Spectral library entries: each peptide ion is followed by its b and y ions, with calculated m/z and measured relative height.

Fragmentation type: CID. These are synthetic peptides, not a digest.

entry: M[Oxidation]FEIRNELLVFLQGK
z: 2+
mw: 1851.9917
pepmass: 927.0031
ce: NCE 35
moz: [295.111, 332.193, 424.154, 445.277, 468.716, 525.258, 537.238, 580.837, 581.800, 592.345, 631.334, 658.888, 691.414, 693.339, 704.868, 715.430, 761.410, 779.951, 804.498, 807.382, 825.440, 853.485, 917.582, 936.424, 1046.625, 1049.508, 1160.667, 1162.593, 1261.661, 1316.769, 1408.729, 1429.853, 1521.813, 1558.895, 1649.872, 1706.893]
int: [2, 12, 4, 24, 2, 13, 2, 1, 25, 73, 25, 2, 33, 7, 8, 24, 5, 8, 18, 3, 3, 13, 41, 10, 4, 24, 6, 43, 100, 6, 35, 6, 38, 2, 21, 4]
ann: ["b2", "y3", "b3", "y4", "b7++", "b8++", "b4", "y10++", "b9++", "y5", "b10++", "y11++", "y6", "b5", "b11++", "y12++", "b12++", "y13++", "y7", "b6", "b13++", "y14++", "y8", "b7", "y9", "b8", "y10", "b9", "b10", "y11", "b11", "y12", "b12", "y13", "b13", "b14"]

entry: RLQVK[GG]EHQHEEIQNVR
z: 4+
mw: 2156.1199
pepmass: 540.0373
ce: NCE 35
moz: [175.119, 249.163, 258.648, 270.192, 274.187, 315.190, 335.858, 342.177, 370.232, 378.544, 379.711, 384.863, 388.230, 398.251, 424.230, 430.550, 434.754, 444.233, 467.244, 473.564, 497.319, 503.283, 510.259, 512.762, 516.289, 547.953, 554.276, 567.312, 576.791, 587.299, 590.640, 629.373, 629.986, 635.842, 645.321, 661.677, 667.680, 700.363, 709.842, 739.457, 758.416, 764.884, 821.426, 830.911, 868.500, 880.445, 885.456, 887.458, 1024.517]
int: [3, 4, 2, 1, 5, 6, 1, 1, 3, 1, 1, 1, 24, 6, 11, 8, 1, 2, 55, 5, 13, 14, 100, 11, 52, 13, 4, 3, 3, 4, 19, 36, 8, 53, 8, 2, 2, 23, 5, 1, 18, 24, 12, 4, 3, 2, 2, 3, 1]
ann: ["y1", "b4++", "y4++", "b2", "y2", "y5++", "b7+++", "y8+++", "b5++", "b8+++", "y6++", "y9+++", "y3", "b3", "b9+++", "y10+++", "b6++", "y7++", "b10+++", "y11+++", "b4", "b7++", "b11+++", "y8++", "y4", "b12+++", "y12+++", "b8++", "y9++", "y13+++", "b13+++", "y5", "y14+++", "b9++", "y10++", "b15+++", "y15+++", "b10++", "y11++", "b5", "y6", "b11++", "b12++", "y12++", "b6", "y13++", "b13++", "y7", "y8"]

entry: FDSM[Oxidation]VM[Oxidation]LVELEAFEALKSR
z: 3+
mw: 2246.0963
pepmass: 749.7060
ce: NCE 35
moz: [262.151, 263.103, 350.135, 390.246, 425.743, 461.261, 497.170, 503.330, 525.783, 574.367, 582.325, 596.238, 646.846, 696.380, 703.410, 752.922, 826.440, 850.478, 856.358, 875.974, 921.515, 949.492, 955.426, 993.484, 1050.558, 1084.469, 1163.642, 1292.684]
int: [2, 7, 4, 3, 2, 5, 4, 3, 3, 5, 5, 5, 15, 23, 5, 5, 87, 6, 3, 86, 6, 24, 2, 100, 33, 2, 1, 2]
ann: ["y2", "b2", "b3", "y3", "y7++", "y8++", "b4", "y4", "y9++", "y5", "y10++", "b5", "y11++", "y12++", "y6", "y13++", "y14++", "y7", "b7", "y15++", "y8", "y16++", "b8", "b17++", "y9", "b9", "y10", "y11"]

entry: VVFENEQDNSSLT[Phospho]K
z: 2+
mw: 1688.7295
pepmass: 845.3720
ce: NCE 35
moz: [328.127, 346.213, 441.211, 475.255, 528.243, 589.298, 608.248, 615.275, 672.769, 718.341, 729.318, 746.304, 795.838, 961.426, 972.403, 1075.469, 1101.446, 1162.501, 1215.489, 1249.533, 1344.531, 1362.617, 1491.600]
int: [6, 4, 3, 9, 11, 6, 5, 17, 4, 8, 29, 100, 5, 9, 5, 4, 8, 7, 25, 2, 10, 4, 9]
ann: ["y2", "b3", "y3", "b4", "y4", "b5", "y10++", "y5", "y11++", "b6", "y6", "y12++", "y13++", "b8", "y8", "b9", "y9", "b10", "y10", "b11", "y11", "b12", "y12"]

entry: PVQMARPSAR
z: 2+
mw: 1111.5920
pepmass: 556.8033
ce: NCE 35
moz: [175.119, 197.128, 246.156, 293.675, 325.187, 329.193, 333.188, 342.187, 394.713, 430.241, 434.229, 456.228, 458.743, 469.747, 508.277, 527.265, 586.342, 657.379, 683.366, 780.419, 788.420, 867.451, 916.478, 938.488, 1015.547]
int: [24, 19, 4, 6, 41, 5, 4, 9, 9, 100, 23, 17, 35, 12, 31, 23, 5, 11, 59, 4, 10, 10, 7, 61, 2]
ann: ["y1", "b2", "y2", "y5++", "b3", "y6++", "y3", "b6++", "y7++", "y4", "b8++", "b4", "y8++", "b9++", "y9++", "b5", "y5", "y6", "b6", "b7", "y7", "b8", "y8", "b9", "y9"]

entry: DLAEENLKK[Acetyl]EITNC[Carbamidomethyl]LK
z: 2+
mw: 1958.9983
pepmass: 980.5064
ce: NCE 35
moz: [300.155, 420.228, 429.198, 524.279, 534.270, 542.288, 558.241, 588.326, 606.809, 635.318, 644.868, 663.351, 672.284, 701.890, 713.875, 748.402, 766.411, 770.896, 785.368, 830.932, 850.912, 866.451, 877.445, 907.454, 913.463, 922.993, 1047.550, 1083.568, 1175.645, 1212.611, 1288.729, 1325.695, 1402.772, 1426.742, 1531.815, 1540.785, 1660.857, 1700.816, 1731.895, 1813.900]
int: [2, 12, 4, 2, 18, 2, 5, 4, 2, 50, 3, 2, 7, 15, 4, 41, 24, 3, 35, 16, 23, 41, 58, 3, 10, 88, 100, 32, 69, 33, 25, 34, 29, 10, 14, 10, 6, 5, 1, 4]
ann: ["b3", "y3", "b4", "y8++", "y4", "b9++", "b5", "y9++", "b10++", "y5", "y10++", "b11++", "b6", "y11++", "b12++", "y6", "y12++", "b13++", "b7", "y13++", "b14++", "y14++", "y7", "b15++", "b8", "y15++", "y8", "b9", "y9", "b10", "y10", "b11", "y11", "b12", "y12", "b13", "y13", "b14", "y14", "b15"]

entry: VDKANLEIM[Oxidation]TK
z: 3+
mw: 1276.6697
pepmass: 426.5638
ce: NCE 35
moz: [147.113, 215.103, 248.160, 254.644, 264.642, 319.165, 321.184, 343.198, 375.707, 385.706, 395.196, 414.235, 442.248, 508.280, 515.766, 528.278, 532.294, 566.289, 589.808, 637.323, 641.362, 750.407, 770.404]
int: [1, 9, 4, 4, 1, 1, 6, 2, 9, 25, 13, 11, 2, 74, 1, 11, 31, 2, 100, 26, 9, 2, 4]
ann: ["y1", "b2", "y2", "y4++", "b5++", "y5++", "b6++", "b3", "y6++", "b7++", "y3", "b4", "b8++", "y4", "b9++", "b5", "y9++", "b10++", "y10++", "y5", "b6", "y6", "b7"]

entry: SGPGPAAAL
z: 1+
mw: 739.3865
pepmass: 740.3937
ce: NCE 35
moz: [396.188, 442.266, 467.225, 499.287, 538.262, 596.340, 609.299, 653.362]
int: [1, 14, 7, 3, 29, 100, 51, 2]
ann: ["b5", "y5", "b6", "y6", "b7", "y7", "b8", "y8"]

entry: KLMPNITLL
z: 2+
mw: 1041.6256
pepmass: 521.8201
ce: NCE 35
moz: [242.186, 245.186, 346.234, 373.227, 399.731, 456.273, 459.318, 470.280, 584.323, 670.413, 697.407, 798.454, 801.454, 911.538]
int: [6, 21, 21, 95, 10, 84, 3, 1, 4, 100, 52, 43, 12, 61]
ann: ["b2", "y2", "y3", "b3", "b7++", "b8++", "y4", "b4", "b5", "y6", "b6", "b7", "y7", "b8"]

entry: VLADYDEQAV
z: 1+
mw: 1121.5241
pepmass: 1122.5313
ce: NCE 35
moz: [561.251, 562.287, 677.314, 724.315, 806.357, 839.342, 910.379, 934.415, 1005.452, 1023.463]
int: [1, 5, 8, 5, 15, 3, 6, 48, 100, 2]
ann: ["y5", "b5", "b6", "y6", "b7", "y7", "y8", "b8", "b9", "y9"]

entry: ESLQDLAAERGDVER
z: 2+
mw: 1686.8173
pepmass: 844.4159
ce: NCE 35
moz: [304.162, 403.230, 430.715, 458.225, 466.233, 518.257, 557.280, 558.294, 575.278, 585.791, 615.807, 679.837, 731.379, 736.379, 757.373, 779.895, 828.410, 931.459, 957.452, 1002.496, 1113.553, 1115.580, 1170.575, 1230.607, 1285.602, 1384.670, 1513.713]
int: [1, 37, 4, 1, 2, 3, 5, 100, 8, 2, 12, 3, 14, 6, 4, 39, 4, 4, 1, 4, 7, 5, 4, 1, 45, 2, 15]
ann: ["y2", "y3", "y7++", "b4", "y8++", "y4", "b10++", "y10++", "y5", "b11++", "y11++", "y12++", "y6", "y13++", "b7", "y14++", "b8", "y8", "b9", "y9", "b10", "y10", "b11", "y11", "b12", "b13", "b14"]

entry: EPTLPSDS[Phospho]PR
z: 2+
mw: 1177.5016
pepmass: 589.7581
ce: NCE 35
moz: [175.119, 227.103, 272.172, 369.645, 426.187, 439.170, 441.234, 476.710, 525.237, 538.287, 554.197, 641.229, 738.282, 740.346, 851.366, 952.414]
int: [1, 1, 4, 4, 3, 3, 4, 2, 5, 1, 5, 4, 100, 2, 2, 1]
ann: ["y1", "b2", "y2", "y6++", "y7++", "y3", "b4", "y8++", "y9++", "b5", "y4", "y5", "y6", "b7", "y7", "y8"]

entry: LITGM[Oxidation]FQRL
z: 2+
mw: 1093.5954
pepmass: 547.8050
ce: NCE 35
moz: [227.175, 288.203, 328.223, 355.686, 385.245, 416.262, 434.721, 482.258, 491.263, 532.280, 563.330, 679.348, 710.365, 767.387, 807.407, 868.435]
int: [21, 16, 8, 3, 1, 8, 75, 32, 9, 3, 13, 3, 6, 23, 9, 100]
ann: ["b2", "y2", "b3", "y5++", "b4", "y3", "y7++", "b8++", "y8++", "b5", "y4", "b6", "y5", "y6", "b7", "y7"]

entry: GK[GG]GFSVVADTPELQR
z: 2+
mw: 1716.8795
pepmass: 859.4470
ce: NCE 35
moz: [300.167, 303.178, 357.188, 416.262, 504.257, 545.304, 587.299, 591.289, 642.357, 690.357, 708.362, 709.867, 743.405, 772.391, 789.425, 830.936, 929.469, 975.489, 1028.537, 1076.537, 1127.605, 1214.638, 1302.632, 1361.706, 1415.717, 1418.727, 1543.775]
int: [6, 3, 3, 10, 14, 3, 1, 9, 70, 43, 2, 2, 100, 4, 59, 6, 96, 38, 93, 35, 25, 39, 4, 8, 4, 33, 5]
ann: ["b2", "y2", "b3", "y3", "b4", "y4", "b11++", "b5", "y5", "b6", "b13++", "y13++", "y6", "b14++", "b7", "y14++", "y8", "b9", "y9", "b10", "y10", "y11", "b12", "y12", "b13", "y13", "b14"]